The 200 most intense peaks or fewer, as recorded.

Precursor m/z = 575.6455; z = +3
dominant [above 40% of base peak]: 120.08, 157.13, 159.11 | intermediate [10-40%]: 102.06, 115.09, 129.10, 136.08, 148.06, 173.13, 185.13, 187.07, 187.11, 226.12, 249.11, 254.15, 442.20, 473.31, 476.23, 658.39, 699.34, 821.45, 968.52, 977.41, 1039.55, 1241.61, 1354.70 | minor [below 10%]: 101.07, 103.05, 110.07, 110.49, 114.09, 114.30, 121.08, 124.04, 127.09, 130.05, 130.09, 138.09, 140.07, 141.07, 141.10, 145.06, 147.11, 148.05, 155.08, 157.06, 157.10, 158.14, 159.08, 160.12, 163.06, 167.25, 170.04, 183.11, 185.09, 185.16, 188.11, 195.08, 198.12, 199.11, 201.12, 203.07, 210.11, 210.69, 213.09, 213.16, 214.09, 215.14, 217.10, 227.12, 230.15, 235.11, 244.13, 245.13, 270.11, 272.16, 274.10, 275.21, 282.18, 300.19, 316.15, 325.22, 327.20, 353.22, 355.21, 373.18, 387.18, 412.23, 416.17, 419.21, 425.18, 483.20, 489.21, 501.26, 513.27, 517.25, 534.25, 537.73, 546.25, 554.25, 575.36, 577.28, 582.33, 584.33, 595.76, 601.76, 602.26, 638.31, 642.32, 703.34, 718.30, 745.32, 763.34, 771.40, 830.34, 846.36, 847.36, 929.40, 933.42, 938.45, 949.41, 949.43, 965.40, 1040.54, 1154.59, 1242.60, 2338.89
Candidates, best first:
1. ALSVLSDAFYGQPTKK, probability 0.99
Mods: none
Formula: C79H125N19O24
Precursor error: +0.1 ppm
Matched intensity: 65%
Backbone bonds with an ion: 12 of 15
Organism: Bacillus subtilis
Measured neutral mass: 1723.915 Da
Residues the ladder does not order: A1-L2, G11-Q12, P13-T14
Fragment matches:
immonium Q 101.07
immonium F 120.08
immonium F isotope 121.08
y1-H2O 129.10
y1-NH3 130.09
immonium Y 136.08
y1 147.11
a2 157.13
a2 isotope 158.14
int. DA-CO 159.08
int. SV-CO 159.11
int. SV-CO isotope 160.12
int. LS-CO 173.13
int. LS-H2O 183.11
b2 185.13
int. VL-CO 185.16
int. DA 187.07
int. SV 187.11
int. SV isotope 188.11
int. QP-CO 198.12
int. PT 199.11
int. LS 201.12
int. SD 203.07
int. VL 213.16
int. QP 226.12
int. QP isotope 227.12
int. TK 230.15
b3-H2O 254.15
b3 272.16
int. SDA 274.10
y2 275.21
int. LSV-H2O 282.18
int. LSV 300.19
int. LSD 316.15
int. PTK 327.20
b4-H2O 353.22
y4 473.31
y5-NH3 584.33
y6 658.39
y7 821.45
y8 968.52
y9 1039.55
y10 1154.59
y11 1241.61
y12 1354.70

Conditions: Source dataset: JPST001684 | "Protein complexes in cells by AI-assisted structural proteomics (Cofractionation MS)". Species of origin: Bacillus subtilis subsp. subtilis str. 168. The sample: strain: 168. Peptides were produced with trypsin as the protease. The measurements were made on Q Exactive.